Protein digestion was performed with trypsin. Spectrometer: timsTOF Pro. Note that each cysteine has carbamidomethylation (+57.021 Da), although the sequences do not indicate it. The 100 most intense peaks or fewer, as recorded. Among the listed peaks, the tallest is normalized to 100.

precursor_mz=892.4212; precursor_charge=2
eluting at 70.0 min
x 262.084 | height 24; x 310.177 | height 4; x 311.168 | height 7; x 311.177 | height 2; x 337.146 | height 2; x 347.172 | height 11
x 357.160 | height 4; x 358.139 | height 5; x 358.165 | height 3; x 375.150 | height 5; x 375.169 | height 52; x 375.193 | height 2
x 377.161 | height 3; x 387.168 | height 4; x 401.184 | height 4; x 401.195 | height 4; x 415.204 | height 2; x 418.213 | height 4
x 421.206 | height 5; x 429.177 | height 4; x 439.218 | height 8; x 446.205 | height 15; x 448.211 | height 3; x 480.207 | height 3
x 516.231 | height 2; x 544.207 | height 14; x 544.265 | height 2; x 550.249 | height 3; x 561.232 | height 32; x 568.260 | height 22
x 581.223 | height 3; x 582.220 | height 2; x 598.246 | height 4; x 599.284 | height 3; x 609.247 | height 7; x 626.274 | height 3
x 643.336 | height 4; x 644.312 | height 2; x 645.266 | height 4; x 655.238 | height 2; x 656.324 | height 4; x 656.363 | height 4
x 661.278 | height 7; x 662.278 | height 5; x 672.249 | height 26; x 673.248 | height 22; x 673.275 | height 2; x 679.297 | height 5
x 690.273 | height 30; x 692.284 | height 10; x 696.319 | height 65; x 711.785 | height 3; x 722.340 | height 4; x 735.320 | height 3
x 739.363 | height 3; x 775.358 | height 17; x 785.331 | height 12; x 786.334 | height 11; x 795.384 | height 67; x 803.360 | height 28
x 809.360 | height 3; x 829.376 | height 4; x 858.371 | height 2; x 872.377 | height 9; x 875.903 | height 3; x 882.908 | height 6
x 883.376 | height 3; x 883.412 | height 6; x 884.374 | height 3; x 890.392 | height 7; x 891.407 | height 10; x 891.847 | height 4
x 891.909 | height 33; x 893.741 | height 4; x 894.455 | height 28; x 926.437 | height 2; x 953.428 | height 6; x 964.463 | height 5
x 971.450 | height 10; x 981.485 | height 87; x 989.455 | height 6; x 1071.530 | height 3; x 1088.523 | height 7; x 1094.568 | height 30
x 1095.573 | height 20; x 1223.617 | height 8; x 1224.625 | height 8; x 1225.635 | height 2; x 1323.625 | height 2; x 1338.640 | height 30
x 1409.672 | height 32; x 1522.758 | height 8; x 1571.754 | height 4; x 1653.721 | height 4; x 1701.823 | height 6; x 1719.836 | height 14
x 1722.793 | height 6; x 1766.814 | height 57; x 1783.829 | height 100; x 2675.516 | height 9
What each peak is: 310.18 is y_2 +YK, 439.22 is y_3 +E, 568.26 is y_4 +E, 696.32 is y_5 +Q, 795.38 is y_6 +V, 894.46 is y_7 +V, 981.49 is y_8 +S, 1094.57 is y_9 +I, 1223.62 is y_10 +E, 1338.64 is y_11 +D, 1409.67 is y_12 +A, 1522.76 is y_13 +L, 262.08 is b_2 +M(ox)N, 375.17 is b_3 +L, 446.21 is b_4 +A, 561.23 is b_5 +D, 690.27 is b_6 +E, 803.36 is b_7 +I, 890.39 is b_8 +S, 989.46 is b_9 +V, 1088.52 is b_10 +V, 421.21 is y_3-H2O, 550.25 is y_4-H2O, 679.30 is y_5-NH3, 964.46 is y_8-NH3, 311.17 is b_3-CH4SO, 357.16 is b_3-H2O, 358.14 is b_3-NH3, 429.18 is b_4-NH3, 544.21 is b_5-NH3, 626.27 is b_6-CH4SO, 739.36 is b_7-CH4SO, 872.38 is b_8-H2O, 971.45 is b_9-H2O, 347.17 is a_3, 418.21 is a_4, 662.28 is a_6, 775.36 is a_7, 1783.83 is prec, 1095.57 is y_9+i, 1224.63 is y_10+i, 1225.64 is y_10+2i
Peptide call: M(ox)NLADEISVVQEEYK
Probability: 99%
PTMs: oxidation on M1
Chemical formula: C76H122N18O29S
Matched intensity: 69%
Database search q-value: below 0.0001
Protein match: Alpha-2-macroglobulin (LOC106580921, A0A1S3NRT6)
Residues: 230-244
Residues whose order the peaks leave open: M1-N2, Y14-K15